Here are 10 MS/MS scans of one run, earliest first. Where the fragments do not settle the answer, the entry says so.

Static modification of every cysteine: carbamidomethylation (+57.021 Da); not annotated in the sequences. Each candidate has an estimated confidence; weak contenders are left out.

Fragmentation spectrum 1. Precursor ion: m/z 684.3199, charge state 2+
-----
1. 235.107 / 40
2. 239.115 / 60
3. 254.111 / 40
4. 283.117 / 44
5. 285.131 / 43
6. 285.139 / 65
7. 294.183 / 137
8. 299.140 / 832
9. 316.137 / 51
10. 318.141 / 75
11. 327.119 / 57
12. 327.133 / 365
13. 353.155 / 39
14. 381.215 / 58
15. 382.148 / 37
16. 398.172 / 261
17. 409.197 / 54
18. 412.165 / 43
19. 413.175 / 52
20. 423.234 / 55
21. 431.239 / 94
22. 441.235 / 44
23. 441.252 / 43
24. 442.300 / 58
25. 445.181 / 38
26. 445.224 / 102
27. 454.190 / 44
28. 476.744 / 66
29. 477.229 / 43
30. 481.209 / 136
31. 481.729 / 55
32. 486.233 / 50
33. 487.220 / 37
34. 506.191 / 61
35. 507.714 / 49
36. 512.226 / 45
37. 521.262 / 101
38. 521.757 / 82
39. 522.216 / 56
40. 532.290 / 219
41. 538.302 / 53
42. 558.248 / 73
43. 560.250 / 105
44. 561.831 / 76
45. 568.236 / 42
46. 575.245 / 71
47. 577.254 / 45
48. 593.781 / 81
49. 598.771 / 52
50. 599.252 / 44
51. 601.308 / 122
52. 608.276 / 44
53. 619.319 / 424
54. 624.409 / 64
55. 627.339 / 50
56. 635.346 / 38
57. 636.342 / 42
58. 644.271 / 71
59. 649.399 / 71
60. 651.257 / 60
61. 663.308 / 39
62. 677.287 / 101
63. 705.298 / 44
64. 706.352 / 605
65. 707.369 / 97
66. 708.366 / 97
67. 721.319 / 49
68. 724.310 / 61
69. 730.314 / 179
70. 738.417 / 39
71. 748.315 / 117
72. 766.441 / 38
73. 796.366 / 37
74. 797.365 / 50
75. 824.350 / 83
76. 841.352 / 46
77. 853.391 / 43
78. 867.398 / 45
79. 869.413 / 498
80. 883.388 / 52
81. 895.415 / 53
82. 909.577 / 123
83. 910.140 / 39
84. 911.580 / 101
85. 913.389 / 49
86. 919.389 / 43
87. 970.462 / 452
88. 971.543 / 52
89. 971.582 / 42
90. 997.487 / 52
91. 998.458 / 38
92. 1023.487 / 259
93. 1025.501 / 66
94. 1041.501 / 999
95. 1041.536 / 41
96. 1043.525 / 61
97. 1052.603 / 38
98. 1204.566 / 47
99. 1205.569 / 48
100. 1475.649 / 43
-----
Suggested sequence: YYATYSSTHFK
Confidence: 75%
Assigned peaks: 235.107: int YA | 239.115: int TH | 294.183: y2 | 299.140: a2 | 327.133: b2 | 398.172: b3 | 431.239: y3 | 477.229: y8-NH3 2+ | 481.209: b4-H2O | 532.290: y4 | 593.781: y10-H2O 2+ | 601.308: y5-H2O | 619.319: y5 | 644.271: b5-H2O | 706.352: y6 | 869.413: y7 | 919.389: b8-H2O | 970.462: y8 | 1023.487: y9-H2O | 1041.501: y9 | 1204.566: y10 | 1205.569: y10 M+1

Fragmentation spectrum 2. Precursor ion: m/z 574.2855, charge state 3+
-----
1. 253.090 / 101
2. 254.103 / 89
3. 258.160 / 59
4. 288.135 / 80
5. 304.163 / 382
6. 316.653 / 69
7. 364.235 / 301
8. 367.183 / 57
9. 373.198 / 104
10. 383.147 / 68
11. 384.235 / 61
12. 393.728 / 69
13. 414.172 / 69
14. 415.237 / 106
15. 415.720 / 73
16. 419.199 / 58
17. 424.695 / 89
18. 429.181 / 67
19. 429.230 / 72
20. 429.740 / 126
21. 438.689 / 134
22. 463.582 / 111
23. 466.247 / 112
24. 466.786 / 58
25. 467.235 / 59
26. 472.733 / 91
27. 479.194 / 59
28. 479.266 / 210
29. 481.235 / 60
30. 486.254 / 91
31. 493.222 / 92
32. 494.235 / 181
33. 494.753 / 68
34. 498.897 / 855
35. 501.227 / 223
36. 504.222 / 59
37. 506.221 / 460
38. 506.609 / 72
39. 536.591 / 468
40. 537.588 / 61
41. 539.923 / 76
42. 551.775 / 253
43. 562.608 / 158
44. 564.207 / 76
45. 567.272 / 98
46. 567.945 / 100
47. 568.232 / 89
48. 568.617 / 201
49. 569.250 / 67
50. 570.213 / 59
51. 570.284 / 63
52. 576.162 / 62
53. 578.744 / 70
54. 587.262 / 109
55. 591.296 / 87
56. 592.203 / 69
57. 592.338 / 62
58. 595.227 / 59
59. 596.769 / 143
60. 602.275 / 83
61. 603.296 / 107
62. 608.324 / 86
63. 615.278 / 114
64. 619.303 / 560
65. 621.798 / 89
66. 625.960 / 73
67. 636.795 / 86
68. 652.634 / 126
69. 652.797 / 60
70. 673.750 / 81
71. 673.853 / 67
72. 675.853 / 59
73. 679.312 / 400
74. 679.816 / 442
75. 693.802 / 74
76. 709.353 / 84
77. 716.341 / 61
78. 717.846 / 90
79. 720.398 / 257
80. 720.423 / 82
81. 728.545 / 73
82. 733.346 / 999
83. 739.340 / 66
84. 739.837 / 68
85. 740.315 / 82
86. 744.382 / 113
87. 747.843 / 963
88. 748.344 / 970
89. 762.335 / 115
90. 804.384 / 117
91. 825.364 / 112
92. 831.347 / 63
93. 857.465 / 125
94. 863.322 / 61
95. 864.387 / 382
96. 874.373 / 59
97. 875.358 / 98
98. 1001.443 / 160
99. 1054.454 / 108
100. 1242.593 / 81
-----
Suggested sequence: LIQYEPIMNEVD(+14.02)DK
Confidence: 35%
Competing matches: LIQYEPIMNEVDD(+14.02)K, 35%; LIQYEPIMNE(+14.02)VDDK, 20%
Assigned peaks (first sequence): 498.897: y12 3+ | 536.591: y13 3+ | 568.617: prec-NH3 3+ | 602.275: y10 2+ | 619.303: y5 | 733.346: y6 | 739.340: y12-NH3 2+ | 739.837: y12-NH3 2+ M+1 | 744.382: b6 | 747.843: y12 2+ | 748.344: y12 2+ M+1 | 804.384: y13 2+ | 857.465: b7 | 864.387: y7

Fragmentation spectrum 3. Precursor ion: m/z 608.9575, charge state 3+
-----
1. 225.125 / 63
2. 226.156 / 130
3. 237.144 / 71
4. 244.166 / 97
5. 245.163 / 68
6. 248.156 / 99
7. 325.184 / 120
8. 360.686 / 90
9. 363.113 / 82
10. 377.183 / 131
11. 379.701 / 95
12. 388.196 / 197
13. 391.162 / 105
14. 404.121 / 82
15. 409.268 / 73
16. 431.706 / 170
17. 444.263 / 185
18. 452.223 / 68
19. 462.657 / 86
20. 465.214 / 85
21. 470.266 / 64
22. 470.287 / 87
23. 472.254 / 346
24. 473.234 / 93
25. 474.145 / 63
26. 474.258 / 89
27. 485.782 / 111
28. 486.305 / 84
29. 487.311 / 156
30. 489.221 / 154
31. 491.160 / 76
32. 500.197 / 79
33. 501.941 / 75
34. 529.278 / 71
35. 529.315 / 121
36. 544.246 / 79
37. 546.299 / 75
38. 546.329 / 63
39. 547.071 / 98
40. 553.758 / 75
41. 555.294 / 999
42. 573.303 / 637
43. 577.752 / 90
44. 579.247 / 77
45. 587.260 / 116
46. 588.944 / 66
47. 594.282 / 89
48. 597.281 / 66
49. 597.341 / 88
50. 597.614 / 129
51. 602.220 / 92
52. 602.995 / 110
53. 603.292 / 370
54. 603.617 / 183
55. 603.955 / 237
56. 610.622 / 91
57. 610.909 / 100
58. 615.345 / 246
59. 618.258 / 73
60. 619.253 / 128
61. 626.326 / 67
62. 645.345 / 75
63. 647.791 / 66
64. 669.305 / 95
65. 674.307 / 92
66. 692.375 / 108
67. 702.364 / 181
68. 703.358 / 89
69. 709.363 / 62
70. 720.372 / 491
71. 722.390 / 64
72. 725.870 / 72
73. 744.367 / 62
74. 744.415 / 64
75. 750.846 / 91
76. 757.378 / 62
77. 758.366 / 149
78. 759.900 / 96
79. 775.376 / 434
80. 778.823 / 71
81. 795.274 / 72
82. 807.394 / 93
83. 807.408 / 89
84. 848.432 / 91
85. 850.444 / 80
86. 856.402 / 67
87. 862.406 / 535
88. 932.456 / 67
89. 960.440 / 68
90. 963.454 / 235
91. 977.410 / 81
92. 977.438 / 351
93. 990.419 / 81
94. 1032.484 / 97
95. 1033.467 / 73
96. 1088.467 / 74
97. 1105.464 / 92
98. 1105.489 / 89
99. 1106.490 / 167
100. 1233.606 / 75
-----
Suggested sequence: QT(-18.01)LFTFQDSCENKPK
Confidence: 45%
Competing matches: QTLFT(-18.01)FQDSCENKPK, 40%
Assigned peaks (first sequence): 226.156: y2-H2O | 244.166: y2 | 325.184: b3 | 377.183: int TFQ | 388.196: y6 2+ | 391.162: int FQD | 404.121: int CEN | 431.706: y7 2+ | 444.263: a4 | 472.254: b4 | 486.305: y4 | 489.221: y8 2+ | 544.246: y9-H2O 2+ | 555.294: b5-H2O | 573.303: b5 | 597.341: y5-H2O | 603.292: prec-NH3 3+ | 615.345: y5 | 692.375: a6 | 702.364: b6-H2O | 720.372: b6 | 750.846: y12 2+ | 757.378: y6-H2O | 775.376: y6 | 807.394: y13 2+ | 848.432: b7 | 862.406: y7 | 963.454: b8 | 977.438: y8 | 1032.484: b9-H2O | 1033.467: b9-NH3 | 1088.467: y9-NH3 | 1105.489: y9

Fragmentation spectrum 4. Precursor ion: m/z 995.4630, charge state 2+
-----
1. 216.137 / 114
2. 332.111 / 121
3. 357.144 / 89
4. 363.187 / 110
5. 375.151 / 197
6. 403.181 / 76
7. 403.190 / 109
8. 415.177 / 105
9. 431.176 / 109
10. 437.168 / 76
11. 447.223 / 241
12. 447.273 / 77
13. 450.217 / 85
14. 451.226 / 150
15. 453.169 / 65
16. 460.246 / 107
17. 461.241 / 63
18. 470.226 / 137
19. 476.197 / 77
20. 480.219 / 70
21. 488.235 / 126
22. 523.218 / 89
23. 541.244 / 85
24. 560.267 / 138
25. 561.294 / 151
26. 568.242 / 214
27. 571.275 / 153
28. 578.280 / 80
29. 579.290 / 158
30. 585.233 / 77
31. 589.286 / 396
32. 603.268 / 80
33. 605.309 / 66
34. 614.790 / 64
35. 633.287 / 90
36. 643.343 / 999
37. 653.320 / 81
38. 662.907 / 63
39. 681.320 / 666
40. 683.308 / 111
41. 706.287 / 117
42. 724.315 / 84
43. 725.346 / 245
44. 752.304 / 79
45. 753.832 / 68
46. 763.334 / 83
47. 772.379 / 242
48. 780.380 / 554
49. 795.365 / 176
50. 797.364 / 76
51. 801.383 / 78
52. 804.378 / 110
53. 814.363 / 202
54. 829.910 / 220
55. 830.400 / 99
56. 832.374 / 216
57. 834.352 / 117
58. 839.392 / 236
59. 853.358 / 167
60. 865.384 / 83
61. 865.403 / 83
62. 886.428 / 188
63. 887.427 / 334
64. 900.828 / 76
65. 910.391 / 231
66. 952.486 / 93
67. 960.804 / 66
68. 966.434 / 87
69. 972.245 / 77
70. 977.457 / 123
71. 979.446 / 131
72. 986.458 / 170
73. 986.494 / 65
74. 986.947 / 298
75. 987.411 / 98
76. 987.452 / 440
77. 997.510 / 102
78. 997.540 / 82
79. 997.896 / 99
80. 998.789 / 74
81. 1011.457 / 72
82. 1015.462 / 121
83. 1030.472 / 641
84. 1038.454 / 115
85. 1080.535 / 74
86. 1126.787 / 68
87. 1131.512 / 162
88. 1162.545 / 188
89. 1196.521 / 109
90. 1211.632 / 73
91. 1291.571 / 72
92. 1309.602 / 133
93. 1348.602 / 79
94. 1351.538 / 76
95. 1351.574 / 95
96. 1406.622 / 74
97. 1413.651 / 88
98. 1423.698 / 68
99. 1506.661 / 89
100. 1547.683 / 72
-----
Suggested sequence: no peptide assigned

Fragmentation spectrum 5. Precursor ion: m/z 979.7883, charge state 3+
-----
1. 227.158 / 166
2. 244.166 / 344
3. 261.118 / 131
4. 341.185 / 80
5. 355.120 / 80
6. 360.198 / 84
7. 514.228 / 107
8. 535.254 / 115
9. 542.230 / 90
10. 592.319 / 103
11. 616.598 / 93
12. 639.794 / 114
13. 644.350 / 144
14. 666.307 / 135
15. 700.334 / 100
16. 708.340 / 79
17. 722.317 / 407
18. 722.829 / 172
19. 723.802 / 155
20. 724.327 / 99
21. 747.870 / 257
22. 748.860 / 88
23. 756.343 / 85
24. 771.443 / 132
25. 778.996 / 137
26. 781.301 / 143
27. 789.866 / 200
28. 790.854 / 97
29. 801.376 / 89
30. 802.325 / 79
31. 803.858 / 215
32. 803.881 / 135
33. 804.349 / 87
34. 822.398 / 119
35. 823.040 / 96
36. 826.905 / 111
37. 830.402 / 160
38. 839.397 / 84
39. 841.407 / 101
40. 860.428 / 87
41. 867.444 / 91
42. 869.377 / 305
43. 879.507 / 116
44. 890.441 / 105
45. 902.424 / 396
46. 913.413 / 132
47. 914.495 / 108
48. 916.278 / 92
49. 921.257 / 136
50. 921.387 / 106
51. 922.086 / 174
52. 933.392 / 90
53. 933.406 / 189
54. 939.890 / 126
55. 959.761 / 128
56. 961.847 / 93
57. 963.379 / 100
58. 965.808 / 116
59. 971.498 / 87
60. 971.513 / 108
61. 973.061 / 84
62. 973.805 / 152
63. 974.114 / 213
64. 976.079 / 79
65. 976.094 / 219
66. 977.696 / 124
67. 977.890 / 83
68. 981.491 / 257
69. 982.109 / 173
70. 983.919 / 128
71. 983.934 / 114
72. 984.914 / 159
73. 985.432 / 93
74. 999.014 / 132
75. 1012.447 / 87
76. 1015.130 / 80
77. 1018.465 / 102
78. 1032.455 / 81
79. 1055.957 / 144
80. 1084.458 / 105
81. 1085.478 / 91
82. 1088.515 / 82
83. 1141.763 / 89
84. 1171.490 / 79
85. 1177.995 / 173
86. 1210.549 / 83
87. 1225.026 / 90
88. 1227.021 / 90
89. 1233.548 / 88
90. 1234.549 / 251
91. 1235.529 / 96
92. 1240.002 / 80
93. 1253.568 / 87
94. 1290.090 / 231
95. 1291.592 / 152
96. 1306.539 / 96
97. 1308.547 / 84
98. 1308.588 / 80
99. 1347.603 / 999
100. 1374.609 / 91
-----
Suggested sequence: none found

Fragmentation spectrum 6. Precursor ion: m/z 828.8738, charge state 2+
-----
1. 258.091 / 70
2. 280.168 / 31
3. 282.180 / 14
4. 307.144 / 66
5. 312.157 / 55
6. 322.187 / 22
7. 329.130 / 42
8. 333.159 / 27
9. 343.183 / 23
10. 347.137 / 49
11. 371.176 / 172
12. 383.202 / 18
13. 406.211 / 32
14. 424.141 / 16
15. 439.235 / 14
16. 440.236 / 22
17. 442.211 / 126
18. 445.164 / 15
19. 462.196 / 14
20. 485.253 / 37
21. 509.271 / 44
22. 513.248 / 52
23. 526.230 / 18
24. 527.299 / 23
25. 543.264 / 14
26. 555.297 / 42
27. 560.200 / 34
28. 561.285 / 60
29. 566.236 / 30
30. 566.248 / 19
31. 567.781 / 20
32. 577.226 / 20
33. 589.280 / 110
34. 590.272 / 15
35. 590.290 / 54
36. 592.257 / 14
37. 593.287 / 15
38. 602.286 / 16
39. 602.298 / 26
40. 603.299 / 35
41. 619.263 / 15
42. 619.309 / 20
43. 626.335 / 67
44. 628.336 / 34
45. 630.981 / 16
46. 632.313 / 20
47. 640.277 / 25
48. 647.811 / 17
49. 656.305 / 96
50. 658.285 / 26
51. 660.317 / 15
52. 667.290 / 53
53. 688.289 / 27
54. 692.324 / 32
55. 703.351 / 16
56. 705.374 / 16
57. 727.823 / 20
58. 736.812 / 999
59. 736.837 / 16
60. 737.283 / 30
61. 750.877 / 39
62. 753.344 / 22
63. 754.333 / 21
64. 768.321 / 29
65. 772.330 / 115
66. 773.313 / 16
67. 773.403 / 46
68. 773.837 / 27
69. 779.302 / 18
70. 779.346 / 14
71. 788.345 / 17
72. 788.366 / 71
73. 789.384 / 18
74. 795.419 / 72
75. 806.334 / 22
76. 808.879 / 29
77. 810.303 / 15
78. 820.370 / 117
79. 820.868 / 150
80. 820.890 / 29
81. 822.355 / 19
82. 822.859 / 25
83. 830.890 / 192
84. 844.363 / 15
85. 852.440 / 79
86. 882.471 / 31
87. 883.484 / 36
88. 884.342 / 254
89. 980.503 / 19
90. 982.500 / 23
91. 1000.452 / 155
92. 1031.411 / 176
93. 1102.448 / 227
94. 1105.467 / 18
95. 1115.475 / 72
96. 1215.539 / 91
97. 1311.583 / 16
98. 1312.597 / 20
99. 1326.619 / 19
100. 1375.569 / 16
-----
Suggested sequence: IAPCIAFGCTCVCK
Confidence: 99%
Precursor error: +2.3 ppm
Matched intensity: 51%
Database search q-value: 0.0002
Assigned peaks: 258.091: int PC | 282.180: b3 | 307.144: y2 | 329.130: int APC | 371.176: int PCI | 406.211: y3 | 442.211: b4 | 527.299: a5 | 555.297: b5 | 566.248: y4 | 589.280: int PCIAF | 626.335: b6 | 667.290: y5 | 688.289: y11 2+ | 736.812: y12 2+ | 772.330: y13 2+ | 773.403: b7 | 810.303: y6-NH3 | 884.342: y7 | 1031.411: y8 | 1102.448: y9 | 1215.539: y10 | 1375.569: y11

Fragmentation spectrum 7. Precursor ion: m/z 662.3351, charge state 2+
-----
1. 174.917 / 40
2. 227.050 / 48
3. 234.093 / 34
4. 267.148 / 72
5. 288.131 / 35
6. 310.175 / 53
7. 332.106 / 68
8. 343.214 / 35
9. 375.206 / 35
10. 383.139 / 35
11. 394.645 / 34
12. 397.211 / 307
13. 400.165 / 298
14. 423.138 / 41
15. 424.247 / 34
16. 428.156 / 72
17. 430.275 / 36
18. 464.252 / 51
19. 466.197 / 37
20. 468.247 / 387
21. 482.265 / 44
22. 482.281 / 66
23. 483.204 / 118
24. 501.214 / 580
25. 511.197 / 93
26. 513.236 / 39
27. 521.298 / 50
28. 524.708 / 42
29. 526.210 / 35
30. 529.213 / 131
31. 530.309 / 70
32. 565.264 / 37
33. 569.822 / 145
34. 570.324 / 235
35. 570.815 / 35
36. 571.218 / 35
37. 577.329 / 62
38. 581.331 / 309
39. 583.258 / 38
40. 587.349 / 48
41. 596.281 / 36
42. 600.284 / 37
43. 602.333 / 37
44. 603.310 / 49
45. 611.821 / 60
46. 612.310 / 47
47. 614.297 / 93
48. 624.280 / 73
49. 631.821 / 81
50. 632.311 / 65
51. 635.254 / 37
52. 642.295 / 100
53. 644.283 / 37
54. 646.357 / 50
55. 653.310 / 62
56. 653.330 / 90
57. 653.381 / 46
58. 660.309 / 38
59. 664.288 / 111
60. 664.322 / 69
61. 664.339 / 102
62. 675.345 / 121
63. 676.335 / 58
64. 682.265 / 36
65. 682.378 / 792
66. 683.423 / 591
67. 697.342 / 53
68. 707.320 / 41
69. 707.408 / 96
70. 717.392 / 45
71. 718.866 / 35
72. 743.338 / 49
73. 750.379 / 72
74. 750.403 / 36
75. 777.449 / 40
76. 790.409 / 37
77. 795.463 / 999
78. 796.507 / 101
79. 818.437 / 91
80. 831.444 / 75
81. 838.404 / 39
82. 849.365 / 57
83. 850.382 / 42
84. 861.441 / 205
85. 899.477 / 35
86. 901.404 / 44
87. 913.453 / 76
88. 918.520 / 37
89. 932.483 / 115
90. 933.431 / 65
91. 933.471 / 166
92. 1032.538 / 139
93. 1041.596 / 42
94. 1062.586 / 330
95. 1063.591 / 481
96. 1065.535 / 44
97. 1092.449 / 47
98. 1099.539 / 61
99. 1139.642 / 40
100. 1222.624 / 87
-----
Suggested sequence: TCN(-17.03)GLLTLASYK
Confidence: 70%
Assigned peaks: 234.093: a2 | 310.175: y2 | 397.211: y3 | 468.247: y4 | 501.214: a5 | 511.197: b5-H2O | 529.213: b5 | 581.331: y5 | 611.821: y11 2+ | 614.297: a6 | 624.280: b6-H2O | 642.295: b6 | 653.330: prec-H2O 2+ | 682.378: y6 | 743.338: b7 | 777.449: y7-H2O | 795.463: y7 | 838.404: b8-H2O | 1062.586: y10 | 1222.624: y11

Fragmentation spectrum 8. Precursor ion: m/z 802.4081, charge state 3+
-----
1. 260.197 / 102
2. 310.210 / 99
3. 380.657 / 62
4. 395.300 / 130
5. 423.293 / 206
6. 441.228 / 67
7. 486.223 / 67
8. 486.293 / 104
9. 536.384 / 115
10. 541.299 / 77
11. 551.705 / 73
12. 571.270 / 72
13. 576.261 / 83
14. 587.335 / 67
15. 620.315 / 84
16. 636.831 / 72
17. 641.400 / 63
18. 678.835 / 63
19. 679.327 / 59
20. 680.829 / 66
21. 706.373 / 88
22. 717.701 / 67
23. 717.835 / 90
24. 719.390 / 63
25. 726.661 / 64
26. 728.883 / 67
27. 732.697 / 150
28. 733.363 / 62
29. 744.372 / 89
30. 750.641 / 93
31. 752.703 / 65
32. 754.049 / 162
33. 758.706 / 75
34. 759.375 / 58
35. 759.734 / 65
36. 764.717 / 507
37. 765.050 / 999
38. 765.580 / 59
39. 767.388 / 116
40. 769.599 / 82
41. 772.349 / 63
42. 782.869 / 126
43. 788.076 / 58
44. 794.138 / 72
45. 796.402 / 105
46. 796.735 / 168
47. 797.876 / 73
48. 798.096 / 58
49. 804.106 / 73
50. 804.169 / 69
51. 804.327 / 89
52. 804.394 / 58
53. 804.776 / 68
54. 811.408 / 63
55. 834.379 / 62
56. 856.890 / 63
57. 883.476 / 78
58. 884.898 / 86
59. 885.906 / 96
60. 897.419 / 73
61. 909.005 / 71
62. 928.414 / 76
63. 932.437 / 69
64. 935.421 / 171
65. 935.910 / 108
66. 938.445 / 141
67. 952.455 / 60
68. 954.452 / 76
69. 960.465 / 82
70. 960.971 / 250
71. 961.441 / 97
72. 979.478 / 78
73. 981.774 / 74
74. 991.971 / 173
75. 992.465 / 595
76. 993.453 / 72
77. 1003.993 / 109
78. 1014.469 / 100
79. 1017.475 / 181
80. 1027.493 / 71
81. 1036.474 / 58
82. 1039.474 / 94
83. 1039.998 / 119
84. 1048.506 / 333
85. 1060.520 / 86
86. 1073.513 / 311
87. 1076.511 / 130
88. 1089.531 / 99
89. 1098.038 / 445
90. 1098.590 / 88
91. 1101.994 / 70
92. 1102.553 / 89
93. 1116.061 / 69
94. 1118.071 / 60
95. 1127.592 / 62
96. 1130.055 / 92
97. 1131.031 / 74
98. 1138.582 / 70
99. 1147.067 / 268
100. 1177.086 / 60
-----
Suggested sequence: LPVILTTSFEQGPNGPMVPELK + a calcium ion in place of two protons (+37.947 Da) (site open)
Confidence: 30%
Competing matches: LPVILTTSFEQGPNGPMVPEIK + a calcium ion in place of two protons (+37.947 Da) (site open), 10%
Assigned peaks (first sequence): 260.197: y2 | 310.210: b3 | 395.300: a4 | 423.293: b4 | 486.293: y4 | 536.384: b5 | 541.299: y10 2+ | 764.717: y21 3+ | 765.050: y21 3+ M+1 | 796.402: prec-H2O 3+ | 796.735: prec-NH3 3+ | 834.379: y15 2+ | 884.898: y16 2+ | 935.421: y17 2+ | 991.971: y18 2+ | 1039.998: y19-NH3 2+ | 1048.506: y19 2+ | 1089.531: y20-NH3 2+ | 1098.038: y20 2+ | 1138.582: y11

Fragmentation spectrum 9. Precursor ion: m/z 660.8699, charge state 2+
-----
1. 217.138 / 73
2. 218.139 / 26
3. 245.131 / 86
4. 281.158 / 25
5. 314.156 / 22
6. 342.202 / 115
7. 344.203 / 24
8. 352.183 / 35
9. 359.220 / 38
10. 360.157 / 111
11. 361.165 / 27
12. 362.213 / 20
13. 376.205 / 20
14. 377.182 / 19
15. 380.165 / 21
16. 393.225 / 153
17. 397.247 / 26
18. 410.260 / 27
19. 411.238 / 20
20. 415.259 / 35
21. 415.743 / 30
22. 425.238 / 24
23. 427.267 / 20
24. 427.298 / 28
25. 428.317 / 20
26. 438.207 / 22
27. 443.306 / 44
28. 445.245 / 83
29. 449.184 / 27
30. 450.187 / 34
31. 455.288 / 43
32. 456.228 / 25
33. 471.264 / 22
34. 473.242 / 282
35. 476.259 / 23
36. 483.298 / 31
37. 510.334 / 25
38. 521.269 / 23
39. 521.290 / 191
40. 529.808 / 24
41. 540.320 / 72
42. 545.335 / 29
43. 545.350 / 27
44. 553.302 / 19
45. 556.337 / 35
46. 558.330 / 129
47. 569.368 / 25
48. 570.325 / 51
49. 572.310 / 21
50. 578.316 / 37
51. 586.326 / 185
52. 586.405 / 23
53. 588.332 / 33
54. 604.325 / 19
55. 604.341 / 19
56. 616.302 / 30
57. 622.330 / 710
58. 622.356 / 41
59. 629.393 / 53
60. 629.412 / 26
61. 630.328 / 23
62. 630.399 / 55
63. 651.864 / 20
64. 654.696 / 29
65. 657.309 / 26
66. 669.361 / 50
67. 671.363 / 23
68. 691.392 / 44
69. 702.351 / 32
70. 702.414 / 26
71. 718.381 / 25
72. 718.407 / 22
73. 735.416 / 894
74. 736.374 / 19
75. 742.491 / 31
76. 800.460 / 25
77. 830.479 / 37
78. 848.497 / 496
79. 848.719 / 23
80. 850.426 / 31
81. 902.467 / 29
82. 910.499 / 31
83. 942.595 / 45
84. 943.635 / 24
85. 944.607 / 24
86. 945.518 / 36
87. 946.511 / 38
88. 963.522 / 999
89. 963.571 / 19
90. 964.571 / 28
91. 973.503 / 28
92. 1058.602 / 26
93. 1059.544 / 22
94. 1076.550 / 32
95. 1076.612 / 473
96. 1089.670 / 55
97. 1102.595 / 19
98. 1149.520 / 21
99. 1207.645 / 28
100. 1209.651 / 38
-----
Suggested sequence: no peptide assigned

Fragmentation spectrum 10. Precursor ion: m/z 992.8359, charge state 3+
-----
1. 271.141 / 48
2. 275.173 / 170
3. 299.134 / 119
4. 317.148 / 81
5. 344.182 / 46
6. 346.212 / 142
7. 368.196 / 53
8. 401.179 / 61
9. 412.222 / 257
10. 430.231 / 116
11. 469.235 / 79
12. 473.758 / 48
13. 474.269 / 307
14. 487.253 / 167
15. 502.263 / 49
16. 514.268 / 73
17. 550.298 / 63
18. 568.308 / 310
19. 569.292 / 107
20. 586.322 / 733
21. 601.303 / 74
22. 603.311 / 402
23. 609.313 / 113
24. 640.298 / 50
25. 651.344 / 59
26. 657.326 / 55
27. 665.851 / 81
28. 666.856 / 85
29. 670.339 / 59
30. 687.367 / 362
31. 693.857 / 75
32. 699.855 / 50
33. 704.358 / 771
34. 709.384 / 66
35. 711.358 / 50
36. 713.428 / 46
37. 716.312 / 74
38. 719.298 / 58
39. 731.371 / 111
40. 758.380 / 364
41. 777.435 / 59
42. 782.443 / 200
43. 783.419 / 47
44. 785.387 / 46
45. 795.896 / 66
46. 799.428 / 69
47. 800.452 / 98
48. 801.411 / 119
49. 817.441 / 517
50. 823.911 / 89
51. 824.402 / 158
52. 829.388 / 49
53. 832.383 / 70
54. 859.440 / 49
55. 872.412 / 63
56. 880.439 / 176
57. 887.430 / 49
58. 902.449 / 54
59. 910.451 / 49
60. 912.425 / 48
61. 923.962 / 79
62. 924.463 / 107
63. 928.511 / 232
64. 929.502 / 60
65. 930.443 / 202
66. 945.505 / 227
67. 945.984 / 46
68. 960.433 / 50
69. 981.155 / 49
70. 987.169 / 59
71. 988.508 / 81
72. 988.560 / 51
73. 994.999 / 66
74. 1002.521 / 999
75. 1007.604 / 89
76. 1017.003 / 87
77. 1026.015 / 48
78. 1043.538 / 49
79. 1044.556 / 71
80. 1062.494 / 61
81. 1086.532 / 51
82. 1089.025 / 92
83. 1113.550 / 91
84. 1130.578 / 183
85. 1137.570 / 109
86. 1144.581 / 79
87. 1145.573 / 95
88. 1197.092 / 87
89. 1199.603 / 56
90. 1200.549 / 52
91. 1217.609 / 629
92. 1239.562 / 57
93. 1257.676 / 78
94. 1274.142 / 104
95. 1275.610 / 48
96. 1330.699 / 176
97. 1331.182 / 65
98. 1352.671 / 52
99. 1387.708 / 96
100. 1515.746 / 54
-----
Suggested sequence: NTTLGVTLQDTLDEM(+15.99)ISQ(-17.03)GQLTELAASK
Confidence: 15%
Competing matches: NTTLGVTLQDTLDEM(+15.99)ISQGQ(-17.03)LTELAASK, 15%
Assigned peaks (first sequence): 299.134: b3-H2O | 317.148: b3 | 344.182: int LTE | 412.222: b4-H2O | 430.231: b4 | 469.235: b5-H2O | 487.253: b5 | 568.308: b6-H2O | 569.292: b6-NH3 | 586.322: b6 | 670.339: b7-NH3 | 687.367: b7 | 782.443: b8-H2O | 783.419: b8-NH3 | 800.452: b8 | 928.511: b9 | 987.169: prec-NH3 3+ | 1043.538: b10 | 1089.025: y20 2+ | 1144.581: b11 | 1145.573: y21 2+ | 1257.676: b12 | 1274.142: y24 2+

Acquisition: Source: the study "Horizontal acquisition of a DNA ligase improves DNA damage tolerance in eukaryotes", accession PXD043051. Sample source (organism): Adineta vaga. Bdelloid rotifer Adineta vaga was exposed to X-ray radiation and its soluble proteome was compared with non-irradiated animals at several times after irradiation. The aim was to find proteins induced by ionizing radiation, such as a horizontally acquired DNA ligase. Sample details: material: whole animal soluble protein extract. Enzyme used for proteolysis: trypsin. The spectra were recorded on timsTOF Pro.